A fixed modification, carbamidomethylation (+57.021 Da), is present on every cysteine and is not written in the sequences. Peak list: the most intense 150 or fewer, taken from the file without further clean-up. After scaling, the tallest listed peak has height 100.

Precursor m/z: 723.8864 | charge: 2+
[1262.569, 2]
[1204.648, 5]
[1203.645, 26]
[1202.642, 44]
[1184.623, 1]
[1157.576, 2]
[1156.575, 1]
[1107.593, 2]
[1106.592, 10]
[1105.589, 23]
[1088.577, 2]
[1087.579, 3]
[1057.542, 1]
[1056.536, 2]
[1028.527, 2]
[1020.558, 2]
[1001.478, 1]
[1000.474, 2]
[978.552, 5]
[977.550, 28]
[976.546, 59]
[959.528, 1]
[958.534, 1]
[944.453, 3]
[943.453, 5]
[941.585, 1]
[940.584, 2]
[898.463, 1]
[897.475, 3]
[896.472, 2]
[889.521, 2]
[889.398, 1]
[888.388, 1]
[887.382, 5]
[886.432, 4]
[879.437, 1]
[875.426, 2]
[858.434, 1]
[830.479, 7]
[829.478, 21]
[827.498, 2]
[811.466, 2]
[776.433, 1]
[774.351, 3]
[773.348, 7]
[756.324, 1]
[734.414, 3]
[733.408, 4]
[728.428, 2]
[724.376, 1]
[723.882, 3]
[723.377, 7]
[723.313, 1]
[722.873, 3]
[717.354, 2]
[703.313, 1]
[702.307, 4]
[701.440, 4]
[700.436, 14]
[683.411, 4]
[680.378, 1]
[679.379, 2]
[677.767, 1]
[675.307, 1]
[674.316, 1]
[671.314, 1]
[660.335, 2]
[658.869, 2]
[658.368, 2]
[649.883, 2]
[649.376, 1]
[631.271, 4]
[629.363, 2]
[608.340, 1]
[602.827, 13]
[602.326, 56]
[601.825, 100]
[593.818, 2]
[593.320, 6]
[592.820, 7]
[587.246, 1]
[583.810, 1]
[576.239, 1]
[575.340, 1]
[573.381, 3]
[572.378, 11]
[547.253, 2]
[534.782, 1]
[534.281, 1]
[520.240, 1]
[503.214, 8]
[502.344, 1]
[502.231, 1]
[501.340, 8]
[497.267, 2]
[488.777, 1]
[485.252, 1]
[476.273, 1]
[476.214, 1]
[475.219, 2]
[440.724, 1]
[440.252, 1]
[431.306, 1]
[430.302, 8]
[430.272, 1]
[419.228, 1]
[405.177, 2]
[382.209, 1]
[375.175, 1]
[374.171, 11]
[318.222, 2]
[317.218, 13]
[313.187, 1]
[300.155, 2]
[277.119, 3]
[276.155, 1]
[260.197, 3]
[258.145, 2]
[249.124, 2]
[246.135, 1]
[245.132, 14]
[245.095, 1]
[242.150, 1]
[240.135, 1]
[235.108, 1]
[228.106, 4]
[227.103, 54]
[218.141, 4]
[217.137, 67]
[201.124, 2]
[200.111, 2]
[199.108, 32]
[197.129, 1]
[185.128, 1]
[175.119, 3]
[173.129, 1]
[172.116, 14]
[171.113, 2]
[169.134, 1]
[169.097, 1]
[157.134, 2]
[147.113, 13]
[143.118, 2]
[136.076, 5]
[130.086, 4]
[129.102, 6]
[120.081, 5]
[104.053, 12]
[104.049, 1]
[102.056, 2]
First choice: MLPEFEQAALGLK
P(correct): 99%
Modified residues: none; Elemental formula: C66H107N15O19S; Explained intensity: 84%; Bond coverage: 12 of 12; From protein: Trigger factor (tig, Q0KBK5); Position in protein: 206-218; Organism: Cupriavidus necator; Observed mass: 1445.758 Da; Order taken from the database: none
Fragment assignments: 601.825 [y11^2], 217.137 [a2], 976.546 [y9], 602.326 [y11^2 13C], 227.103 [int PE], 1202.642 [y11], 199.108 [int PE-CO], 977.550 [y9 13C], 1203.645 [y11 13C], 1105.589 [y10], 829.478 [y8], 700.436 [y7], 245.132 [b2], 147.113 [y1], 602.827 [y11^2 13C2], 317.218 [y3], 104.053 [Imm-M], 572.378 [y6], 374.171 [int PEF], 1106.592 [y10 13C], 503.214 [int PEFE], 501.340 [y5], 430.302 [y4], 592.820 [y11-H2O^2], 830.479 [y8 13C], 593.320 [y11-H2O^2 13C], 129.102 [y1-H2O], 978.552 [y9 13C2], 120.081 [Imm-F], 1204.648 [y11 13C2], 701.440 [y7 13C], 218.141 [a2 13C], 130.086 [y1-NH3], 631.271 [int PEFEQ], 702.307 [int PEFEQA], 683.411 [y7-NH3], 228.106 [int PE 13C], 573.381 [y6 13C], 1087.579 [y10-H2O], 723.882 [p^2], 277.119 [int EF], 260.197 [y2], 200.111 [int PE-CO 13C], 1088.577 [y10-H2O 13C], 658.869 [y12^2 13C], 1107.593 [y10 13C2], 658.368 [y12^2], 249.124 [int EF-CO], 405.177 [int FEQ], 811.466 [y8-H2O], 143.118 [int LG-CO], 157.134 [int AL-CO], 171.113 [int LG], 593.818 [y11-H2O^2 13C2], 318.222 [y3 13C], 102.056 [Imm-E], 488.777 [y9^2], 375.175 [int PEF 13C], 185.128 [int AL], 476.214 [int FEQA], 703.313 [int PEFEQA 13C], 958.534 [y9-H2O], 431.306 [y4 13C], 502.344 [y5 13C], 1184.623 [y11-H2O], 313.187 [int AALG], 246.135 [b2 13C], 242.150 [int ALG]

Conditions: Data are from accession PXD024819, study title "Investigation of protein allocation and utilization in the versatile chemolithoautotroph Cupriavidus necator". Taxonomy: Cupriavidus necator H16. Recorded for this sample: strain: H16 (DSM 428); genome: GCA_000009285.2; material: whole cells; setting: chemostat steady state; medium: minimal medium, ammonium limitation (fructose carbon source); dilution rate: 0.20 per hour. The enzyme used for digestion was trypsin. Spectra were acquired by HCD fragmentation; the instrument was Q Exactive HF.